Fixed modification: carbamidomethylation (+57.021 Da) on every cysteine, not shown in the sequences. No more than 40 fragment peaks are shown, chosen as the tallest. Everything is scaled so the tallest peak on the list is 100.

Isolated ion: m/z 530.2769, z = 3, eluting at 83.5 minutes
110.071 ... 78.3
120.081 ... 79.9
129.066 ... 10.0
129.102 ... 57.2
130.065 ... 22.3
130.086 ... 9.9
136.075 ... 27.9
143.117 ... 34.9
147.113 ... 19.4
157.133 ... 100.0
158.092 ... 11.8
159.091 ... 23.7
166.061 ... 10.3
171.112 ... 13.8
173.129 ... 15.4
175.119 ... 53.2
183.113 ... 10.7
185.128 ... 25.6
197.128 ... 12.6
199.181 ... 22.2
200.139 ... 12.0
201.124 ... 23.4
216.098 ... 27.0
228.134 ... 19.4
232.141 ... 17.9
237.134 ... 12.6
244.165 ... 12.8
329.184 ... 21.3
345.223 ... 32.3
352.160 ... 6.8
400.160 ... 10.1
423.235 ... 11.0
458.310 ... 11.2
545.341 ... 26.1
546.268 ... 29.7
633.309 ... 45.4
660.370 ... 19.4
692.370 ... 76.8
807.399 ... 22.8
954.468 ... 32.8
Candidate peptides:
1) (ac)-SDSEKLNLDSIIGR (0.90)
Calculated mass: 1587.8104 Da | Bonds covered: 6 of 13 | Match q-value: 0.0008 | Protein: Serine/threonine-protein phosphatase PP1-alpha catalytic subunit (PPP1CA, P62136) | Residues: 2-15 | Organism: Homo sapiens | Stretches of unproven order: S1-L8
Explained peaks: 175.12 y1; 232.14 y2; 345.22 y3; 458.31 y4; 545.34 y5; 660.37 y6; 158.09 y1-NH3

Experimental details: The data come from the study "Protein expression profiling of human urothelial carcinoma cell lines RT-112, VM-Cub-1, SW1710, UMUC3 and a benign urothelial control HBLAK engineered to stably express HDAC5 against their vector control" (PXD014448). Organism of origin: Homo sapiens. Cleaved with trypsin. Acquisition: HCD on Q Exactive.